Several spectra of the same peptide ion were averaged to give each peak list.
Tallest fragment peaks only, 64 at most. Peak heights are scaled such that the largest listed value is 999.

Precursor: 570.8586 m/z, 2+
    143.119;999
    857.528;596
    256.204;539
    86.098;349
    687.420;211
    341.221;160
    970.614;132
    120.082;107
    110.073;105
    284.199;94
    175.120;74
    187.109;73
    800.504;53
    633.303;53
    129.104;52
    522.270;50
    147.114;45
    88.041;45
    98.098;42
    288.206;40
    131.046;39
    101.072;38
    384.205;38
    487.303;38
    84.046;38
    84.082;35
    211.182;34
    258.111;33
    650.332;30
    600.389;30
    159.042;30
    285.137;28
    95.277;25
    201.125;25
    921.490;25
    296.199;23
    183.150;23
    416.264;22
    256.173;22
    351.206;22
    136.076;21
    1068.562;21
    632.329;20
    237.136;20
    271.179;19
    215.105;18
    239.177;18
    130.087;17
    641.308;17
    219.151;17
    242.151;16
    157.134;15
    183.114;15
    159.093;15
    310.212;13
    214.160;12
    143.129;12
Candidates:
1. (+57.02)-ILGISLAQLR (99%)
PTMs: carbamidomethylation on the N-terminus
Calculated monoisotopic mass: 1139.7026 Da
Share of listed intensity explained: 74%
Cleavages seen: 9 of 9
Labelled peaks:
84.046: imm. Q-NH3
86.098: imm. L/I
101.072: imm. Q
143.119: a1+
175.120: y1+
183.114: internal-IS-H2O
201.125: internal-IS
214.160: internal-QL-CO
242.151: internal-QL
256.204: a2+
271.179: y2-NH3+
284.199: b2+
288.206: y2+
341.221: b3+
416.264: y3+
487.303: y4+
600.389: y5+
687.420: y6+
800.504: y7+
857.528: y8+
970.614: y9+

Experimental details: The sample is from Escherichia coli. Dissociation method: HCD.